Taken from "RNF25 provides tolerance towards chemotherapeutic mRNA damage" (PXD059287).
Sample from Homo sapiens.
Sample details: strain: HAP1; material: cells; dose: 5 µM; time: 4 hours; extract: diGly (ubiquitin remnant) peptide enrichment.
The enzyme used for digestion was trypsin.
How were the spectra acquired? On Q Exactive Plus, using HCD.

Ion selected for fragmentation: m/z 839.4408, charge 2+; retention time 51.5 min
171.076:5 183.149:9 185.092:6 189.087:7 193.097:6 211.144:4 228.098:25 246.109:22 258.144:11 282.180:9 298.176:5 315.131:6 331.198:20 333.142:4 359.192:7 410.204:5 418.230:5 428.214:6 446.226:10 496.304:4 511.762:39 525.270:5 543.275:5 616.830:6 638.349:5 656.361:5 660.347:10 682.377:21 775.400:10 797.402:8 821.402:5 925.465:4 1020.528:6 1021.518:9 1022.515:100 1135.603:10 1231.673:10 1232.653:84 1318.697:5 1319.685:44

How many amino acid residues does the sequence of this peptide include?
Residue count: 16.

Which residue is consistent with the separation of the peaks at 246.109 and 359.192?
For a gap of 113.083, the match is leucine or isoleucine (L/I), with residue mass 113.084.

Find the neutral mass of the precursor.
1676.867 Da, the result of (m/z minus 1.00728) times 2.

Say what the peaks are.
mz,ion
1022.515,y9
1232.653,y11
1319.685,y12
511.762,y9^2
228.098,b3-H2O
246.109,b3
682.377,y6
331.198,a4
258.144,int(SGI)
1135.603,y10
446.226,b5
660.347,y12^2
282.180,y2
183.149,int(PL-CO)
797.402,y7
189.087,b2
359.192,b4
185.092,int(SP)
428.214,b5-H2O
616.830,y11^2
638.349,b7-H2O
171.076,b2-H2O
298.176,int(ISP)
543.275,b6
525.270,b6-H2O
418.230,a5
656.361,b7
925.465,y8
211.144,int(PL)

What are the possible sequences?
* TSGISPLPQDGELTPR[Label:13C(6)15N(4)]	99%

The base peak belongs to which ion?
The peak at m/z 1022.515 comes from y9, that is, the last 9 residues (PQDGELTPR), charge 1+.

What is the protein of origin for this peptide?
E3 ubiquitin-protein ligase RNF130 (RNF130, Q86XS8), residues 359 to 374.

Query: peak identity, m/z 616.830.
m/z 616.830 is y11^2: the last 11 residues (PLPQDGELTPR), charge 2+.

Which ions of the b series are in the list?
b2, b3, b4, b5, b6 and b7.